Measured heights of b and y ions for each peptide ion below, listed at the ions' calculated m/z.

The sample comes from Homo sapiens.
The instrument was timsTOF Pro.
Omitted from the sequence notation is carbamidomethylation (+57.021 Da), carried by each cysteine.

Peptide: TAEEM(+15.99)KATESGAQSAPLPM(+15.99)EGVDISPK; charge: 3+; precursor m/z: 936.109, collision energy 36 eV
431.177	19	b4
444.282	55	y4
544.768	64	y10²⁺
559.309	17	y5
576.248	48	b11²⁺
578.213	7	b5
611.766	25	b12²⁺
649.837	46	y12²⁺
675.796	90	b13²⁺
685.355	44	y13²⁺
706.308	21	b6
715.398	30	y7
719.312	100	b14²⁺
728.871	38	y14²⁺
754.830	37	b15²⁺
777.345	30	b7
803.357	45	b16²⁺
828.419	40	y16²⁺
859.899	38	b17²⁺
908.425	28	b18²⁺
1007.435	32	b9
1046.464	15	b20²⁺
1088.529	7	y10
1238.565	21	b24²⁺
1282.081	33	b25²⁺
1298.666	29	y12
1437.616	25	b14
1508.653	16	b15

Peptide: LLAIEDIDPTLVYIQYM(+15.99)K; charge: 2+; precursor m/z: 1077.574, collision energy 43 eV
227.175	18	b2
298.213	100	b3
411.297	54	b4
457.212	50	y3
540.339	33	b5
585.270	47	y4
655.366	31	b6
698.354	68	y5
768.450	59	b7
861.417	53	y6
883.477	20	b8
960.486	35	y7
1073.570	11	y8
1081.578	48	b10
1194.662	19	b11
1271.670	62	y10
1293.730	20	b12
1386.697	10	y11
1456.793	25	b13
1499.781	35	y12

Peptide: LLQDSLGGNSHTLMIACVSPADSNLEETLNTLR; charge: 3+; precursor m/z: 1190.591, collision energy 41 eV
355.234	57	b3
389.251	53	y3
470.261	58	b4
503.294	38	y4
557.293	66	b5
616.378	31	y5
668.846	59	b13²⁺
670.377	60	b6
717.425	56	y6
734.367	100	b14²⁺
786.897	56	y14²⁺
826.427	55	b16²⁺
830.413	51	y15²⁺
846.468	67	y7
879.947	32	y16²⁺
906.443	55	b17²⁺
955.977	57	b18²⁺
975.511	48	y8
999.493	56	b19²⁺
1052.023	45	y19²⁺
1083.538	27	b21²⁺
1141.051	72	b22²⁺
1184.567	77	b23²⁺
1202.638	41	y10
1241.589	54	b24²⁺
1289.670	31	y11
1298.131	83	b25²⁺
1336.686	23	b13
1362.652	57	b26²⁺
1427.173	52	b27²⁺
1450.698	93	y27²⁺
1572.786	32	y14
1580.810	11	b15

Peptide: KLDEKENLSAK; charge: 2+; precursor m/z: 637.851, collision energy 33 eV
218.150	100	y2
242.186	28	b2
305.182	82	y3
357.213	80	b3
418.266	29	y4
486.256	41	b4
532.309	57	y5
614.351	87	b5
661.352	25	y6
743.393	10	b6
789.446	46	y7
857.436	57	b7
918.489	53	y8
970.520	68	b8
1033.516	85	y9
1057.552	47	b9
1128.589	48	b10
1146.600	27	y10

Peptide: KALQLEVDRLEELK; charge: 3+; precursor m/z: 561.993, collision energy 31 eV
260.197	86	y2
313.223	55	b3
342.208	41	b6²⁺
389.239	16	y3
394.237	38	y6²⁺
441.282	36	b4
501.285	80	y8²⁺
518.282	48	y4
527.306	32	b9²⁺
554.366	37	b5
565.806	54	y9²⁺
583.848	49	b10²⁺
622.348	100	y10²⁺
631.366	32	y5
648.370	26	b11²⁺
683.409	34	b6
686.378	55	y11²⁺
712.891	41	b12²⁺
742.920	45	y12²⁺
769.433	98	b13²⁺
778.438	82	y13²⁺
782.477	25	b7
787.467	24	y6
897.504	20	b8
902.494	44	y7
1001.563	7	y8
1130.605	68	y9
1243.689	7	y10
1371.748	31	y11

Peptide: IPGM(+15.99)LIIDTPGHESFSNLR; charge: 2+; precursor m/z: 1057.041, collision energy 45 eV
402.246	81	y3
489.278	42	y4
528.285	100	b5
636.346	74	y5
641.369	77	b6
723.378	72	y6
754.453	99	b7
852.421	15	y7
869.480	54	b8
970.528	36	b9
1046.501	32	y9
1143.554	53	y10
1244.602	38	y11
1359.629	31	y12

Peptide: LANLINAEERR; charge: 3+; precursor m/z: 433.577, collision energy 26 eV
299.171	67	b3
331.220	47	y2
387.696	72	y6²⁺
412.255	37	b4
444.238	65	y7²⁺
460.263	29	y3
500.780	71	y8²⁺
557.802	100	y9²⁺
593.320	97	y10²⁺
660.342	10	y5
774.385	46	y6

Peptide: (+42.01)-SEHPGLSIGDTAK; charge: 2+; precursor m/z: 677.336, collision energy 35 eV
319.198	100	y3
396.151	95	b3
434.225	39	y4
491.246	57	y5
493.204	53	b4
550.226	25	b5
604.330	9	y6
663.310	33	b6
691.362	17	y7
750.342	66	b7
804.446	17	y8
861.468	46	y9
863.426	60	b8
958.520	73	y10
1035.474	16	b10
1095.579	22	y11
1136.522	26	b11

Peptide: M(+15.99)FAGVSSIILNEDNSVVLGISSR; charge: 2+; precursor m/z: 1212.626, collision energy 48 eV
295.111	75	b2
349.183	73	y3
366.148	23	b3
462.267	47	y4
519.289	90	y5
522.238	67	b5
609.270	100	b6
632.373	62	y6
696.302	31	b7
731.441	53	y7
809.386	70	b8
830.509	57	y8
917.541	46	y9
922.470	35	b9
1031.584	22	y10
1035.554	40	b10
1146.611	29	y11
1149.597	22	b11
1389.697	24	y13
1502.781	10	y14

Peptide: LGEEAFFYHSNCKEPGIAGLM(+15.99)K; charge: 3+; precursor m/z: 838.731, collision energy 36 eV
294.148	80	y2
300.155	68	b3
401.728	63	y8²⁺
407.232	45	y3
429.198	90	b4
464.254	83	y4
466.250	27	y9²⁺
500.235	52	b5
535.291	35	y5
610.312	86	y11²⁺
647.304	35	b6
648.375	19	y6
667.334	52	y12²⁺
705.396	26	y7
710.850	50	y13²⁺
779.379	50	y14²⁺
792.351	35	b13²⁺
794.372	21	b7
802.449	63	y8
856.872	90	b14²⁺
860.911	60	y15²⁺
931.492	88	y9
934.445	100	y16²⁺
957.435	45	b8
1007.979	60	y17²⁺
1043.498	48	y18²⁺
1054.481	38	b19²⁺
1059.587	51	y10
1094.494	29	b9
1108.019	57	y19²⁺
1111.023	49	b20²⁺
1172.541	51	y20²⁺
1181.526	20	b10
1184.541	58	b21²⁺
1201.051	68	y21²⁺
1219.617	22	y11

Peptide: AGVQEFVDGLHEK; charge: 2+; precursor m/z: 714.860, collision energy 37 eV
228.134	49	b3
276.155	49	y2
356.193	36	b4
413.214	100	y3
485.235	61	b5
526.298	83	y4
583.320	84	y5
632.304	26	b6
698.347	43	y6
731.372	26	b7
797.415	74	y7
846.399	24	b8
944.484	53	y8
1016.505	16	b10
1073.526	30	y9
1153.564	12	b11
1201.585	33	y10

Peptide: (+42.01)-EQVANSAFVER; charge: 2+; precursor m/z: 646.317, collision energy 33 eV
300.119	33	b2
304.162	26	y2
399.187	38	b3
403.230	39	y3
470.225	14	b4
550.298	55	y4
584.267	27	b5
621.336	98	y5
708.367	59	y6
822.410	53	y7
893.448	100	y8
992.516	51	y9
1120.575	23	y10